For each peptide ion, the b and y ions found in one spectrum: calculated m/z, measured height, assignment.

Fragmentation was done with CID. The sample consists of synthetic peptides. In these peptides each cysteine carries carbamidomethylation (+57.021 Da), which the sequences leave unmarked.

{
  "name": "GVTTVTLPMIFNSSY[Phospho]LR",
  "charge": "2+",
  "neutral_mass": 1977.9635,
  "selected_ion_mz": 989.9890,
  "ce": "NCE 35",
  "Mz": [458.261,531.233,559.309,618.265,654.296,672.393,705.297,710.838,761.362,819.340,861.420,911.944,966.408,1013.570,1079.492,1210.533,1274.681,1307.585,1420.669,1521.717,1620.786],
  "int": [2,2,2,6,18,7,4,1,1,6,2,2,13,1,4,2,2,100,8,17,1],
  "ann": ["b5","y3","b6","y4","y10^2","b7","y5","y11^2","y12^2","y6","y14^2","y15^2","y7","b10","y8","y9","b12","y10","y11","y12","y13"]
}

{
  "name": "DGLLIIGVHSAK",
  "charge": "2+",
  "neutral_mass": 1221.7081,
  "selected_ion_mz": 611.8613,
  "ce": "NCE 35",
  "Mz": [286.140,305.182,356.211,399.224,412.753,442.241,469.295,512.308,525.837,541.309,554.348,598.331,625.392,682.413,711.415,781.482,824.499,918.541,937.583,1005.573,1076.610],
  "int": [39,8,2,38,1,12,25,30,6,9,21,64,5,3,100,4,68,10,22,3,3],
  "ann": ["b3","y3","y7^2","b4","y8^2","y4","y9^2","b5","y10^2","y5","y11^2","y6","b6","b7","y7","b8","y8","b9","y9","b10","b11"]
}

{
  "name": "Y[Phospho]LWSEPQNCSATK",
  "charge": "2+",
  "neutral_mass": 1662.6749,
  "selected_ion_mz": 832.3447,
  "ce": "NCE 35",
  "Mz": [357.121,406.230,543.200,566.260,630.232,654.288,680.303,710.830,759.275,808.362,905.415,984.386,1034.457,1098.429,1121.489,1258.460,1307.568,1416.529,1517.577],
  "int": [4,2,36,5,6,22,7,2,24,3,100,2,15,2,21,2,1,2,2],
  "ann": ["b2","y4","b3","y5","b4","y11^2","y6","y12^2","b5","y7","y8","b7","y9","b8","y10","b9","y11","b11","b12"]
}

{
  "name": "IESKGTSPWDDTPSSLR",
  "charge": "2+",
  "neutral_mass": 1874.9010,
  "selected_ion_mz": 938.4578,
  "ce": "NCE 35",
  "Mz": [330.166,375.235,458.261,462.267,515.282,559.320,616.330,660.367,703.362,709.831,773.878,775.394,800.415,817.394,851.402,881.916,890.421,1076.501,1101.521,1173.553,1216.548,1260.585,1317.596,1361.633,1418.655,1633.782,1701.797],
  "int": [2,2,3,2,2,24,15,71,18,1,21,42,1,100,1,7,13,5,26,99,51,41,9,14,61,2,5],
  "ann": ["b3","y3","b4","y4","b5","y5","b6","y6","b7","y13^2","y14^2","y7","b8","y15^2","b16^2","y16^2","y8","y9","b10","y10","b11","y11","b12","y12","y13","y15","b16"]
}

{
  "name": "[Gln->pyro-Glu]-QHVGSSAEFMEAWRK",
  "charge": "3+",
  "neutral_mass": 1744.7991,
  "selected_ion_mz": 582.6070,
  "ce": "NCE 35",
  "Mz": [249.098,303.214,348.167,405.188,410.710,484.245,489.293,492.220,548.766,560.330,627.800,671.316,689.373,699.827,749.361,779.332,800.354,820.413,926.400,967.482],
  "int": [27,2,10,3,2,7,4,2,1,7,5,12,8,100,59,7,3,5,4,3],
  "ann": ["b2","y2","b3","b4","y6^2","y7^2","y3","b5","y8^2","y4","y10^2","y11^2","y5","y12^2","y13^2","b8","b14^2","y6","b9","y7"]
}

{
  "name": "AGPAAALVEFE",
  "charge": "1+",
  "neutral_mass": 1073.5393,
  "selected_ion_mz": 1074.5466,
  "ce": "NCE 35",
  "Mz": [368.193,424.171,439.230,523.240,552.314,636.324,651.382,707.361,778.398,780.425,927.493,946.488],
  "int": [3,2,7,3,28,4,50,3,3,63,100,7],
  "ann": ["b5","y3","b6","y4","b7","y5","b8","y6","y7","b9","b10","y9"]
}

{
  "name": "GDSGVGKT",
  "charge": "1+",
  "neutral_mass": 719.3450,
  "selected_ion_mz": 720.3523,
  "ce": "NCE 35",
  "Mz": [248.160,260.088,305.182,317.109,404.250,416.178,461.272,473.199,548.304,601.294],
  "int": [3,1,10,2,3,27,5,12,100,32],
  "ann": ["y2","b3","y3","b4","y4","b5","y5","b6","y6","b7"]
}

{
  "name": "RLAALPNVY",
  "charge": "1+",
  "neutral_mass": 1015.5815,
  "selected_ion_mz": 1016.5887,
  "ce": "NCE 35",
  "Mz": [341.230,395.193,412.267,492.245,525.351,605.329,622.404,676.366,736.446,747.404,835.515,860.488],
  "int": [6,30,19,34,33,8,9,2,64,2,100,4],
  "ann": ["b3","y3","b4","y4","b5","y5","b6","y6","b7","y7","b8","y8"]
}